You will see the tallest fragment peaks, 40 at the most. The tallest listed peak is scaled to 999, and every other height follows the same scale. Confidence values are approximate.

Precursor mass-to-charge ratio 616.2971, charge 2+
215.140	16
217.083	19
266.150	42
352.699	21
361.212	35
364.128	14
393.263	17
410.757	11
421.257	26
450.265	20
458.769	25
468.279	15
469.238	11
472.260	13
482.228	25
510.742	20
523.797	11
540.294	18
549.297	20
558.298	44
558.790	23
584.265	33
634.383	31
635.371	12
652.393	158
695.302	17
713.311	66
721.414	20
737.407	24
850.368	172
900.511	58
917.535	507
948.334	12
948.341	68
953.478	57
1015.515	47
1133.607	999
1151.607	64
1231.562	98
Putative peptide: SEPVS(+79.97)PPR(+6.02)DR(+6.02), 99%
Mods: phosphorylation on S5, a heavy SILAC label on R8 and a heavy SILAC label on R10; Intensity explained: 33%; Backbone bonds with an ion: 2 of 9; Protein's organism: Homo sapiens
Interpreted peaks: b2 = 217.083; y6-H3PO4++ = 361.212; internal-PVS(+79.97) = 364.128; internal-PPR(+6.02)D = 472.260; b5-H3PO4 = 482.228; y9-H3PO4++ = 523.797; y5-H2O = 634.383; y5-NH3 = 635.371; y5 = 652.393; y6-H3PO4 = 721.414; y8-H3PO4 = 917.535; b9-H3PO4 = 953.478; y8 = 1015.515

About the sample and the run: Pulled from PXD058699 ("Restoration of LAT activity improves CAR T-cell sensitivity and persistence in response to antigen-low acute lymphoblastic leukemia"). In terms of species, the sample is from Homo sapiens. SDS/TCEP lysis, SP3 digestion with Lys-C/trypsin, TiO2 then Fe-NTA phosphopeptide enrichment, high-pH C18 fractionation into 12 concatenated fractions; SILAC (light/medium/heavy) analysed on Q Exactive HF-X. Proteolytic enzyme: trypsin. The instrument used was Q Exactive HF-X. The software merged each recognised isotope cluster into one peak at charge 1.